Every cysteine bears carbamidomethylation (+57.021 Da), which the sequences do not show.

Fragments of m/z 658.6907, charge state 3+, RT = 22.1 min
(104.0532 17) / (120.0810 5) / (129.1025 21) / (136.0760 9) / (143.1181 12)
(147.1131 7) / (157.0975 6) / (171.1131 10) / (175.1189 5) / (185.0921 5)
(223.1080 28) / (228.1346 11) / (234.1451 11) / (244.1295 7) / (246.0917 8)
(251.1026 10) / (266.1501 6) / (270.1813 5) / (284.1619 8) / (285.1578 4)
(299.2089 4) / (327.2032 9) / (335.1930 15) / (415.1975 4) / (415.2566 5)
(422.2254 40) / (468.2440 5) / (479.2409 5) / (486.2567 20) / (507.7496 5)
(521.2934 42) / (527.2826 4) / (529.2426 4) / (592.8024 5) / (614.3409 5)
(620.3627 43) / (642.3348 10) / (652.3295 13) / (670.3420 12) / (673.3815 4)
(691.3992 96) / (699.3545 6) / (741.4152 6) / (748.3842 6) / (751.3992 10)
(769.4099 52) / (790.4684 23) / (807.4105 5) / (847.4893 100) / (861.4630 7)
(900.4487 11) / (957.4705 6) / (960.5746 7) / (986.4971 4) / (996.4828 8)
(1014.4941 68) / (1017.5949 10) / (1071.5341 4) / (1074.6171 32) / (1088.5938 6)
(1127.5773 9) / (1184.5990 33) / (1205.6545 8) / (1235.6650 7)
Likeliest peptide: KDELPSVMGGLGVAVVSTSK 0.99
Mods: none
Chemical formula: C85H148N22O29S
Calculated mass: 1973.0503 Da
Mass error: -0.0 ppm
Share of listed intensity explained: 87%
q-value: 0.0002
Precursor neutral mass: 1973.050 Da
Order not shown by the fragments: K1-D2, E3-L4, P5-S6
Assignments: 104.0532 -> M immonium, 129.1025 -> y1-H2O, 143.1181 -> GL-CO internal, 147.1131 -> y1, 157.0975 -> GV internal, 171.1131 -> GL internal, 185.0921 -> PS internal, 228.1346 -> GGL internal, 234.1451 -> y2, 244.1295 -> b2, 246.0917 -> MGG internal, 266.1501 -> PSV-H2O internal, 270.1813 -> LGV internal, 284.1619 -> PSV internal, 285.1578 -> GGLG internal, 327.2032 -> GLGV internal, 335.1930 -> y3, 422.2254 -> y4, 468.2440 -> b4-H2O, 479.2409 -> b9²⁺, 486.2567 -> b4, 507.7496 -> b10²⁺, 521.2934 -> y5, 529.2426 -> PSVMGG internal, 592.8024 -> b12²⁺, 620.3627 -> y6, 642.3348 -> b13²⁺, 652.3295 -> b6-H2O, 670.3420 -> b6, 691.3992 -> y7, 741.4152 -> a7, 751.3992 -> b7-H2O, 769.4099 -> b7, 790.4684 -> y8, 847.4893 -> y9, 900.4487 -> b8, 957.4705 -> b9, 960.5746 -> y10, 986.4971 -> a10, 996.4828 -> b10-H2O, 1014.4941 -> b10, 1017.5949 -> y11, 1074.6171 -> y12, 1127.5773 -> b11, 1184.5990 -> b12, 1205.6545 -> y13
Probably mixed in: SYISYQFNLLDSDKVGK (3+, m/z 659.67): 251.1026 -> b2, 748.3842 -> y7, 861.4630 -> y8, 1088.5938 -> y10, 1235.6650 -> y11

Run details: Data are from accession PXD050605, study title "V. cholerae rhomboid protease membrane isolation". Species: Vibrio cholerae O1 biovar El Tor str. N16961. Recorded for this sample: strain: N16961; material: membrane fraction; fraction: gel band 10. Proteolytic enzyme: trypsin. Acquisition instrument: Orbitrap Fusion Lumos.